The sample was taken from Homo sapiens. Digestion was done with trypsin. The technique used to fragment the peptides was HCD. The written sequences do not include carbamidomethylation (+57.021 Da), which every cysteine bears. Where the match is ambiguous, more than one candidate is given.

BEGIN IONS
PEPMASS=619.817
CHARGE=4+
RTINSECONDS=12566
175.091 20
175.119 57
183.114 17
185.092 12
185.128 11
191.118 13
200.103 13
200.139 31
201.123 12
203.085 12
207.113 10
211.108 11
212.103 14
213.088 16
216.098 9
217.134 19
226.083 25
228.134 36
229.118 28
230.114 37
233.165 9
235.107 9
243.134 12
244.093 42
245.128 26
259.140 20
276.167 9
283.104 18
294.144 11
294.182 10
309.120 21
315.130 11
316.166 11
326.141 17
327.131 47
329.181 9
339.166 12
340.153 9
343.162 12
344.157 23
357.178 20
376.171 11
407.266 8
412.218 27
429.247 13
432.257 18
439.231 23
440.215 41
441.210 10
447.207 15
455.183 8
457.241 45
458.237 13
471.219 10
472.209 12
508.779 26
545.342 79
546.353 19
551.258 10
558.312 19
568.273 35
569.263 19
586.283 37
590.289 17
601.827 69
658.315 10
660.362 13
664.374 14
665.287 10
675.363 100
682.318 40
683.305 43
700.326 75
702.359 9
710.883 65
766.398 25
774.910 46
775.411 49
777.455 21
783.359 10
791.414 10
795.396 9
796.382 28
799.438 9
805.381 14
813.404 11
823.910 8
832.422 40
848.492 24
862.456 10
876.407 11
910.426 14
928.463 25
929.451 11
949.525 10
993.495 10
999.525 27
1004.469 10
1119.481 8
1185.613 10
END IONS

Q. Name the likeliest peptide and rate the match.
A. QTNLENLDQAFSVAERDLGVTR (confidence 99%)

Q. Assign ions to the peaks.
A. 175.119 y1 | 276.167 y2 | 432.257 y4 | 545.342 y5 | 660.362 y6 | 508.779 y9^2 | 558.312 y10^2 | 601.827 y11^2 | 675.363 y12^2 | 710.883 y13^2 | 774.910 y14^2 | 832.422 y15^2 | 230.114 b2 | 344.157 b3 | 457.241 b4 | 586.283 b5 | 700.326 b6 | 813.404 b7 | 259.140 y2-NH3 | 799.438 y7-NH3 | 999.525 y9-NH3 | 1185.613 y11-NH3 | 766.398 y14-NH3^2 | 823.910 y15-NH3^2 | 212.103 b2-H2O | 213.088 b2-NH3 | 327.131 b3-NH3 | 439.231 b4-H2O | 440.215 b4-NH3 | 568.273 b5-H2O | 682.318 b6-H2O | 683.305 b6-NH3 | 795.396 b7-H2O | 796.382 b7-NH3 | 910.426 b8-H2O | 429.247 a4 | 183.114 int(VT-H2O) | 200.103 int(QA) | 200.139 int(NL-CO) | 201.123 int(VT) | 207.113 int(FS-CO) | 216.098 int(TN) | 226.083 int(EN-H2O) | 228.134 int(NL) | 229.118 int(LD) | 235.107 int(FS) | 243.134 int(LE) | 244.093 int(EN) | 315.130 int(DQA) | 329.181 int(TNL) | 339.166 int(NLE-H2O) | 343.162 int(NLD) | 357.178 int(NLE) | 471.219 int(NLEN) | 775.411 y14^2 M+1

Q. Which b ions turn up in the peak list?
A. b2, b3, b4, b5, b6 and b7.

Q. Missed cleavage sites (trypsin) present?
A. The missed-cleavage count is 1, with no cut after R16.

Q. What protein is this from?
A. Plectin (PLEC, Q15149), residues 350 to 371.